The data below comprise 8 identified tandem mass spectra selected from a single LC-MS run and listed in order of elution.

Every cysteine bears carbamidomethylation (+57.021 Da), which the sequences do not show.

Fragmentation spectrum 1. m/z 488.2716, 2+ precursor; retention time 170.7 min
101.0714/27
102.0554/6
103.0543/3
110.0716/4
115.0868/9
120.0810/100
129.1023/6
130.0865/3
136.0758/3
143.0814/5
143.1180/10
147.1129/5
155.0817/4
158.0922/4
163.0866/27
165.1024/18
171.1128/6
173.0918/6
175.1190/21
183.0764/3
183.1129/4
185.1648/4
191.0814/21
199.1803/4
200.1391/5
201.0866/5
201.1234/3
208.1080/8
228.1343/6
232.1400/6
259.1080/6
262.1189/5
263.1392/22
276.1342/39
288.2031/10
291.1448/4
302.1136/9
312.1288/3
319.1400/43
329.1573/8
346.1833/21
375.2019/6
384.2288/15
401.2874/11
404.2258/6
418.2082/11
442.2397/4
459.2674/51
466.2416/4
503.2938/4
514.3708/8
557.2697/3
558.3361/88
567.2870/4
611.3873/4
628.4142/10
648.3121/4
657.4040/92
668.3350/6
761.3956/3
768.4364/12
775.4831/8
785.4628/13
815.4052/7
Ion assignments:
y1	175.1190
y2	232.1400
y3	346.1833
y4	459.2674
y5	558.3361
y6	657.4040
y7	785.4628
b1	191.0814
b2	319.1400
b3	418.2082
y1-NH3	158.0922
y3-NH3	329.1573
y4-NH3	442.2397
y7-NH3	768.4364
b2-NH3	302.1136
a1	163.0866
a2	291.1448
int. QV-CO	200.1391
int. QV	228.1343
imm. Q	101.0714
imm. F	120.0810
Plausible peptides: {"(carb)-FQVVINGR": 0.99}
Mods: carbamylation on the N-terminus; Calculated mass: 974.5298 Da; Intensity explained: 65%; Cleavages seen: 7 of 7; From protein: Double-stranded RNA-specific adenosine deaminase (ADAR, P55265); Protein positions: 537-544

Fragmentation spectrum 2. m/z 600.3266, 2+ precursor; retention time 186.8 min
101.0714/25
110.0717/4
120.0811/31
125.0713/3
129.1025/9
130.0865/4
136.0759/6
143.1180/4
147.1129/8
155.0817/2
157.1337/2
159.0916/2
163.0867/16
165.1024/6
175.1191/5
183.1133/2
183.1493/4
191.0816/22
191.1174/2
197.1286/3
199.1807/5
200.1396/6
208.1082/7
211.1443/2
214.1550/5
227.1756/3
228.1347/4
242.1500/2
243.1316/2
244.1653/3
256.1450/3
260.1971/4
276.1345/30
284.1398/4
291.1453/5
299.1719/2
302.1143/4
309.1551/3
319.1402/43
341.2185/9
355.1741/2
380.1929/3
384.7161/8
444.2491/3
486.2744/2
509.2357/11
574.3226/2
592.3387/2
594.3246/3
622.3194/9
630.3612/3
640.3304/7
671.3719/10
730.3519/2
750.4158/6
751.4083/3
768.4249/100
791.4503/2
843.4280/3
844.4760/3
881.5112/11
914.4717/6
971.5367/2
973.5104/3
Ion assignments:
y1	147.1129
y2	260.1971
y5	574.3226
y6	671.3719
y7	768.4249
y7²⁺	384.7161
y8	881.5112
b1	191.0816
b2	319.1402
y1-H2O	129.1025
y1-NH3	130.0865
y7-H2O	750.4158
b2-NH3	302.1143
a1	163.0867
a2	291.1453
int. IP-CO	183.1493
int. IP	211.1443
int. QI-CO	214.1550
int. QI	242.1500
int. PPN	309.1551
int. PPNA	380.1929
int. PPNAE	509.2357
int. PPNAEL	622.3194
imm. Q	101.0714
imm. F	120.0811
Plausible peptides: {"(carb)-FQIPPNAELK": 0.99}
Mods: carbamylation on the N-terminus; Calculated mass: 1198.6346 Da; Intensity explained: 68%; Cleavages seen: 7 of 9; From protein: Peptidyl-prolyl cis-trans isomerase FKBP4 (FKBP4, Q02790); Protein positions: 235-244

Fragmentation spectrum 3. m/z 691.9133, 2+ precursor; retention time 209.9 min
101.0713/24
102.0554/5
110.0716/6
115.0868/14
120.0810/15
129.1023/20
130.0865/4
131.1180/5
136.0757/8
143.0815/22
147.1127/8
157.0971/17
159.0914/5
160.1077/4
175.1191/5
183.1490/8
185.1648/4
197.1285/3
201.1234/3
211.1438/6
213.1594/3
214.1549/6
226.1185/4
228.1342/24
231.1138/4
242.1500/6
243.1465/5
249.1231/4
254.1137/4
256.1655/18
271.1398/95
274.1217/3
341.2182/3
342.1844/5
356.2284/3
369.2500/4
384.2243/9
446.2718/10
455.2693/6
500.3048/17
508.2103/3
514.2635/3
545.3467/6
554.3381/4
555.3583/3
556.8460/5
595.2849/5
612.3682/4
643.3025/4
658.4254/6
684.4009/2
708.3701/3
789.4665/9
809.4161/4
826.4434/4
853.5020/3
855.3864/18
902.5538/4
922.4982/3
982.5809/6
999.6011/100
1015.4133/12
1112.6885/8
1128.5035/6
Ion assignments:
y1	147.1127
y4	446.2718
y6	658.4254
y7	789.4665
y8	902.5538
y9	999.6011
y9²⁺	500.3048
y10	1112.6885
y10²⁺	556.8460
b1	143.0815
b2	271.1398
b3	384.2243
y1-H2O	129.1023
y1-NH3	130.0865
y9-NH3	982.5809
y11-NH3²⁺	612.3682
b2-NH3	254.1137
b6-NH3	708.3701
a1	115.0868
a2	243.1465
a3	356.2284
int. VG	157.0971
int. IP-CO	183.1490
int. LV-CO	185.1648
int. IP	211.1438
int. LV	213.1594
int. QI-CO	214.1549
int. QI	242.1500
int. PIM	342.1844
int. IPIM	455.2693
int. PIMLV	554.3381
imm. Q	101.0713
Plausible peptides: {"(carb)-VQIPIMLVGNKK": 0.99}
Mods: carbamylation on the N-terminus; Calculated mass: 1381.8115 Da; Intensity explained: 69%; Cleavages seen: 8 of 11; From protein: GTP-binding protein Rheb (RHEB, Q15382); Protein positions: 110-121

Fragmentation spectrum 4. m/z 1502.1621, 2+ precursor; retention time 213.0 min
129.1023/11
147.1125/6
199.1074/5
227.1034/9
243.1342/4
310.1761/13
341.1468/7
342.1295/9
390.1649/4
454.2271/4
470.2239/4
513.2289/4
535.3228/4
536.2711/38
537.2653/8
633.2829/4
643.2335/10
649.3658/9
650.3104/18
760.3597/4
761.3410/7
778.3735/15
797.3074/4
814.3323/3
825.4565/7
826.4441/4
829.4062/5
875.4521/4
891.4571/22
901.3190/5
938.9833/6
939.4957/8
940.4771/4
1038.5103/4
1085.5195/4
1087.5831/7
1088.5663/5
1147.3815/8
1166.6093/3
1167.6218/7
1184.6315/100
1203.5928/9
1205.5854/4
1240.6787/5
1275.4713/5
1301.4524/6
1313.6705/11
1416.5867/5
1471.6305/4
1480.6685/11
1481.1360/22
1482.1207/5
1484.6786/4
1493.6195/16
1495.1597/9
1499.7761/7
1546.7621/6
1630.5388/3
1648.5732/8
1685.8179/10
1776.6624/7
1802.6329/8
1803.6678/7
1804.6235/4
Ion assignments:
y1	147.1125
y2	310.1761
y4	536.2711
y5	650.3104
y6	778.3735
y7	891.4571
y9	1087.5831
y10	1184.6315
y11	1313.6705
y14	1685.8179
y23²⁺	1416.5867
b4	513.2289
b6	814.3323
y1-H2O	129.1023
y5-NH3	633.2829
y6-H2O	760.3597
y6-NH3	761.3410
y10-H2O	1166.6093
b6-NH3	797.3074
b10-NH3	1301.4524
b14-NH3	1802.6329
int. PE-CO	199.1074
int. PE	227.1034
int. NPE	341.1468
int. PED	342.1295
int. PEY	390.1649
int. PPVIQ	535.3228
int. PEDWD	643.2335
int. PPVIQN	649.3658
Plausible peptides: {"(carb)-KPEDWDEEMDGEWEPPVIQNPEYK": 0.95}
Mods: carbamylation on the N-terminus; Calculated mass: 3002.2916 Da; Intensity explained: 61%; Cleavages seen: 13 of 23; From protein: Calreticulin (CALR, P27797); Protein positions: 249-272

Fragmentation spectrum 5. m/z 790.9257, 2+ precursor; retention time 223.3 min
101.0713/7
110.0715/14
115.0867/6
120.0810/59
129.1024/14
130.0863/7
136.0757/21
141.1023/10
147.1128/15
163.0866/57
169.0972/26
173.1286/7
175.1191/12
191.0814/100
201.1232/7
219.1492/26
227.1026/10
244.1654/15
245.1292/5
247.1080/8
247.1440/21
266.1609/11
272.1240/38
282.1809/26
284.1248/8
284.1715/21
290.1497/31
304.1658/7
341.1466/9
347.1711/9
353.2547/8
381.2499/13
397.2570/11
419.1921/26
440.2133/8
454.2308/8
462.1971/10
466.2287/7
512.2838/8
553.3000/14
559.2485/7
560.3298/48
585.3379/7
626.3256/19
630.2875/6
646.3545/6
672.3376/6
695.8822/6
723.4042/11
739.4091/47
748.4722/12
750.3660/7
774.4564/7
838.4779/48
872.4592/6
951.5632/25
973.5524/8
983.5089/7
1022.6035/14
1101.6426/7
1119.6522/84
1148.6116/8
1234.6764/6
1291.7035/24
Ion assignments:
y1	147.1128
y2	284.1715
y3	397.2570
y4	512.2838
y5	626.3256
y6	739.4091
y7	838.4779
y8	951.5632
y9	1022.6035
y10	1119.6522
y10²⁺	560.3298
y11	1234.6764
y12	1291.7035
y12²⁺	646.3545
y13²⁺	695.8822
b1	191.0814
b2	290.1497
b3	347.1711
b4	462.1971
b5	559.2485
b6	630.2875
y1-H2O	129.1024
y1-NH3	130.0863
y2-H2O	266.1609
y10-H2O	1101.6426
a1	163.0866
int. PA-CO	141.1023
int. PA	169.0972
int. VGD	272.1240
int. PAL	282.1809
int. DPA	284.1248
int. GDPA	341.1466
int. PALV	381.2499
imm. H	110.0715
imm. F	120.0810
Plausible peptides: {"(carb)-FVGDPALVLNDIHK": 0.99}
Mods: carbamylation on the N-terminus; Calculated mass: 1579.8358 Da; Intensity explained: 74%; Cleavages seen: 13 of 13; From protein: Dystroglycan 1 (DAG1, Q14118); Protein positions: 612-625

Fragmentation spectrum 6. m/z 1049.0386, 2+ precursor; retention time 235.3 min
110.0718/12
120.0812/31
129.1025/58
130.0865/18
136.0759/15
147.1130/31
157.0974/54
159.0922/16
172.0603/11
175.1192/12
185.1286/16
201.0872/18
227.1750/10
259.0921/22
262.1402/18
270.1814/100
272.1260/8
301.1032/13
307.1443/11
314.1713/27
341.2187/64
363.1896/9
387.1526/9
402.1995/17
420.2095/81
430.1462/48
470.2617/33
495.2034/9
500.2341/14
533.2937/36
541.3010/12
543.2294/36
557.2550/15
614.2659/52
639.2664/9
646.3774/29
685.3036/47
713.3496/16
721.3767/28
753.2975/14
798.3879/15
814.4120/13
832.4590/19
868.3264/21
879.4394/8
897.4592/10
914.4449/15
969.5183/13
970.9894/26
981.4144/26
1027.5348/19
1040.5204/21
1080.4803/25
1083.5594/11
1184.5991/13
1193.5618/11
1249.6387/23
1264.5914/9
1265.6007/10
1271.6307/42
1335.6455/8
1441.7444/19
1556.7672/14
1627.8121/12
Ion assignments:
y1	147.1130
y2	262.1402
y3	363.1896
y4	420.2095
y5	533.2937
y6	646.3774
y7	832.4590
y8	969.5183
y9	1083.5594
y10	1184.5991
y11	1271.6307
y13	1441.7444
y13²⁺	721.3767
y14	1556.7672
y15	1627.8121
y15²⁺	814.4120
y17²⁺	914.4449
y18²⁺	970.9894
b1	157.0974
b2	270.1814
b3	341.2187
b4	470.2617
b5	541.3010
b7	713.3496
y1-NH3	130.0865
y4-H2O	402.1995
a1	129.1025
parent-NH3²⁺	1040.5204
int. LA	185.1286
int. AE	201.0872
int. LI	227.1750
int. AEA	272.1260
int. LAE	314.1713
int. AEAD	387.1526
imm. H	110.0718
imm. W	159.0922
Plausible peptides: {"(carb)-ILAEADGLSTNHWLIGTDK": 0.99}
Mods: carbamylation on the N-terminus; Calculated mass: 2096.0538 Da; Intensity explained: 63%; Cleavages seen: 18 of 18; From protein: N-acetyl-D-glucosamine kinase (NAGK, Q9UJ70); Protein positions: 26-44

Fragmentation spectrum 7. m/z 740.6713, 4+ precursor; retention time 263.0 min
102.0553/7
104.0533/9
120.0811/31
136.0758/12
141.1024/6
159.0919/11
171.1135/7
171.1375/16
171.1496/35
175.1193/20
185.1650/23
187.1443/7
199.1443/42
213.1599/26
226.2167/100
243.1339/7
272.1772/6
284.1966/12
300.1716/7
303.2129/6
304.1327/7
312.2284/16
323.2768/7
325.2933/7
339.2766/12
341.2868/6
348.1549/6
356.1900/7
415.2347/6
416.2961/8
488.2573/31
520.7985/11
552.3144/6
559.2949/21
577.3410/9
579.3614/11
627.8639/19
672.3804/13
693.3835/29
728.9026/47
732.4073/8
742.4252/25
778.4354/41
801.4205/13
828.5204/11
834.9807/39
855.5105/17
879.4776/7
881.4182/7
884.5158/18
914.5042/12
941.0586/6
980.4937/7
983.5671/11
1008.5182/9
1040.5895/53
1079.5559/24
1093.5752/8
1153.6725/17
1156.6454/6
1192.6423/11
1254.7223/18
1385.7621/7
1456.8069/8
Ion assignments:
y1	175.1193
y2	303.2129
y3	416.2961
y4	579.3614
y5	742.4252
y6	855.5105
y7	983.5671
y8	1040.5895
y8²⁺	520.7985
y9	1153.6725
y9²⁺	577.3410
y10	1254.7223
y10²⁺	627.8639
y11	1385.7621
y11²⁺	693.3835
y12	1456.8069
y12²⁺	728.9026
y13²⁺	778.4354
y14²⁺	834.9807
y15²⁺	884.5158
y16²⁺	941.0586
b2	199.1443
b3	312.2284
b6	732.4073
b7	879.4776
b8	1008.5182
b9	1079.5559
b10	1192.6423
a2	171.1496
int. VA	171.1135
int. VL-CO	185.1650
int. VL	213.1599
int. LW-CO	272.1772
int. ALV	284.1966
int. LW	300.1716
int. AMT	304.1327
int. FEA	348.1549
int. LVAM	415.2347
imm. E	102.0553
imm. M	104.0533
imm. F	120.0811
imm. Y	136.0758
imm. W	159.0919
Plausible peptides: {"VVLWSFFEALVLVAMTLGQIYYLKR": 0.99}
Mods: none; Calculated mass: 2958.6445 Da; Intensity explained: 71%; Cleavages seen: 21 of 24; From protein: Transmembrane emp24 domain-containing protein 2 (TMED2, Q15363); Protein positions: 169-193

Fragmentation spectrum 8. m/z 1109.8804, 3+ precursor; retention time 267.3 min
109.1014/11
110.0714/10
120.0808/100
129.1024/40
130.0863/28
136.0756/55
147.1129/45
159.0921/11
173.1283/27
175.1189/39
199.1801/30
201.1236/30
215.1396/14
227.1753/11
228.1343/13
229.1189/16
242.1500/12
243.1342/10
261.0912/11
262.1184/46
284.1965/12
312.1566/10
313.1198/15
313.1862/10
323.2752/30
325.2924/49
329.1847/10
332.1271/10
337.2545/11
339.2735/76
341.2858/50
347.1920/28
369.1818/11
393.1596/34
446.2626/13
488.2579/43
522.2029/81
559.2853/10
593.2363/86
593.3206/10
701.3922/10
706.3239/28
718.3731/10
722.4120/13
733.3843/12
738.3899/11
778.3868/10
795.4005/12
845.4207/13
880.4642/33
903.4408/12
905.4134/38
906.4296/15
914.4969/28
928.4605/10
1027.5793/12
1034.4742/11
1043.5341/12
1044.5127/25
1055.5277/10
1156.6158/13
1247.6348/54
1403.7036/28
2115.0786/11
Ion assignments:
y1	147.1129
y3	347.1920
y4	446.2626
y6	722.4120
y8	880.4642
y9	1043.5341
y11	1247.6348
y13	1403.7036
b2	262.1184
b3	393.1596
b4	522.2029
b5	593.2363
b6	706.3239
b8	905.4134
y1-H2O	129.1024
y1-NH3	130.0863
y3-H2O	329.1847
int. IS-CO	173.1283
int. IS	201.1236
int. DI	229.1189
int. LQ	242.1500
int. ME	261.0912
int. LVA	284.1965
int. ALQ	313.1862
int. MEA	332.1271
imm. F	120.0808
imm. Y	136.0756
Plausible peptides: {"(carb)-AFMEALQAGADISMIGQFGVGFYSAYLVAEK": 0.90}
Mods: carbamylation on the N-terminus; Calculated mass: 3326.5992 Da; Intensity explained: 57%; Cleavages seen: 14 of 30

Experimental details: Origin (species): Homo sapiens. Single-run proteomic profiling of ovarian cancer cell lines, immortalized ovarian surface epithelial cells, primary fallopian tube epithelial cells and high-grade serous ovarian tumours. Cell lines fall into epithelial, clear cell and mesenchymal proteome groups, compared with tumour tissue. Experimental condition: material: cell line; strain: SNU119. Enzyme used for proteolysis: trypsin. Fragmentation | HCD.